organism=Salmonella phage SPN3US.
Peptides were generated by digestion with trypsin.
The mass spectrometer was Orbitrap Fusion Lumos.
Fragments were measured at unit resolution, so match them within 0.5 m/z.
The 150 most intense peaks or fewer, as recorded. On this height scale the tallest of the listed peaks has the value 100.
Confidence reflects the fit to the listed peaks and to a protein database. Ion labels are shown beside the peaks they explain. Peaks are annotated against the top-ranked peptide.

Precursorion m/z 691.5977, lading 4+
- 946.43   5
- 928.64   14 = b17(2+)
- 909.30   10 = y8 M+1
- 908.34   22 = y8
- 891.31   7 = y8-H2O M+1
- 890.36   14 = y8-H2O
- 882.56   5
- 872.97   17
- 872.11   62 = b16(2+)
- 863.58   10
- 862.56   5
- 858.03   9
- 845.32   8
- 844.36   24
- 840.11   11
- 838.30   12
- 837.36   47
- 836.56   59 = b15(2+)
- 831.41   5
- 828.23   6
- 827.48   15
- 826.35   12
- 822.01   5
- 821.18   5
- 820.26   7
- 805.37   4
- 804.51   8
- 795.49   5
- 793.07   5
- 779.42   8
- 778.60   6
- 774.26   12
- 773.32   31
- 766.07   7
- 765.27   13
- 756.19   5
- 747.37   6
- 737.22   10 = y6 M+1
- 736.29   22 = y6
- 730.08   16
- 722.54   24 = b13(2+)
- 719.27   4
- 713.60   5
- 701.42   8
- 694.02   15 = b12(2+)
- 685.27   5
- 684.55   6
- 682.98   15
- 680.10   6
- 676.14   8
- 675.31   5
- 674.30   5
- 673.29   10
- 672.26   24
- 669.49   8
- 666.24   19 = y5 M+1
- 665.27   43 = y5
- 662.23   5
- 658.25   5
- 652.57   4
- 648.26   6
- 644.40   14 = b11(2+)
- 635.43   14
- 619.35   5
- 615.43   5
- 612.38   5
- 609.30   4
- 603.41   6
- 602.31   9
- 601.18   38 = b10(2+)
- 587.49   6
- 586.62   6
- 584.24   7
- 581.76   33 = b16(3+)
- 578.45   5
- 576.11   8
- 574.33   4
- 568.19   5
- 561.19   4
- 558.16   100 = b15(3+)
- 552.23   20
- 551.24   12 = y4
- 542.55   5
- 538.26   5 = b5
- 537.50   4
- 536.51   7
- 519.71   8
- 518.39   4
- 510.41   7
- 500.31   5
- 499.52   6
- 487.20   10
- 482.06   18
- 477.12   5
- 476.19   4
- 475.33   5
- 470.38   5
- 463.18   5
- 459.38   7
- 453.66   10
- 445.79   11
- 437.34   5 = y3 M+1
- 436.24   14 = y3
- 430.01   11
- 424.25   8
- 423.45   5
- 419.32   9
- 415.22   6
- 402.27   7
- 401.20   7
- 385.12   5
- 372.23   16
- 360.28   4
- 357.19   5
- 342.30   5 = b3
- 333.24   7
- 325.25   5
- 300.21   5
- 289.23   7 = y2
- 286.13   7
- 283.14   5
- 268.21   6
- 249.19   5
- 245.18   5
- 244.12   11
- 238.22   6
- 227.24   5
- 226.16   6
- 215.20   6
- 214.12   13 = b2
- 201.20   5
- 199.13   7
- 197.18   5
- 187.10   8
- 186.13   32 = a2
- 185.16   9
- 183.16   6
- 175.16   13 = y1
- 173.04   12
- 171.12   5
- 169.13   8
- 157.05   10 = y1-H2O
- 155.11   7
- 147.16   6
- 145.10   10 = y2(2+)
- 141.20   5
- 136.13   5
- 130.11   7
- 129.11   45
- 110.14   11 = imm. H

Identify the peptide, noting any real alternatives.
  NVKPVHQM[Oxidation]LHSVGLDALATANDM[Oxidation]NR (secure, 99%)

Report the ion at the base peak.
The ion b15(3+) gives the peak at m/z 558.16; it corresponds to the first 15 residues (NVKPVHQMLHSVGLD), charge 3+.

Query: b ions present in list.
b2, b3, b5, b10, b11, b12, b13, b15, b16 and b17.

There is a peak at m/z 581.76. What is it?
m/z 581.76 is b16(3+): the first 16 residues (NVKPVHQMLHSVGLDA), charge 3+.

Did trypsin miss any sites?
No.